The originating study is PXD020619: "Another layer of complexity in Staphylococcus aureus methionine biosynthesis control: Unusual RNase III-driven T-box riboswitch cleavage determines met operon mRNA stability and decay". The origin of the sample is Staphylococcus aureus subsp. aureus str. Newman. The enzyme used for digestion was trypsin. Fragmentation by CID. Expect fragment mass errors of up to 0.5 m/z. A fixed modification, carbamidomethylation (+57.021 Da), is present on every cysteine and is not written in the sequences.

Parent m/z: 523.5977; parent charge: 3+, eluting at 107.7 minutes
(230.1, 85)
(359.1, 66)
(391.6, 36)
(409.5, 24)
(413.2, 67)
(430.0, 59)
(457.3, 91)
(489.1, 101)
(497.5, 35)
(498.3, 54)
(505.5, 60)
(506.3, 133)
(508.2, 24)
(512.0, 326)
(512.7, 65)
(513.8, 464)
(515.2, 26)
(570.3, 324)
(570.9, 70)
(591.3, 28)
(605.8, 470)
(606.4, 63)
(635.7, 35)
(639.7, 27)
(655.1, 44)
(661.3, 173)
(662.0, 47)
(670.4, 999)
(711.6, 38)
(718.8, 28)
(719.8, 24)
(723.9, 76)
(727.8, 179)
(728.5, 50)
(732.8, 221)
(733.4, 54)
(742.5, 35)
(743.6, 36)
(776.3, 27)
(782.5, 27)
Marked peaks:
782.5 → y(6)
391.6 → y(6)^2+
457.3 → y(7)^2+
513.8 → y(8)^2+
570.3 → y(9)^2+
605.8 → y(10)^2+
670.4 → y(11)^2+
727.8 → y(12)^2+
230.1 → b(2)
359.1 → b(3)
430.0 → b(4)
661.3 → y(11)-H2O^2+
Proposed peptide: NDEAIIMAFEHIR(+10.01)
Reliability: secure
Molecular formula: C62[13C]6H107N15[15N]4O21S | Calculated monoisotopic mass: 1567.7692 Da | Precursor mass error: +1.3 ppm | Matched intensity: 62% | From protein: Para-aminobenzoate synthase component II (pabA, A0A0H3K6Q7) | Location: 148-160 | Neutral mass: 1567.771 Da | Order not fixed by the main ion series: A8-R13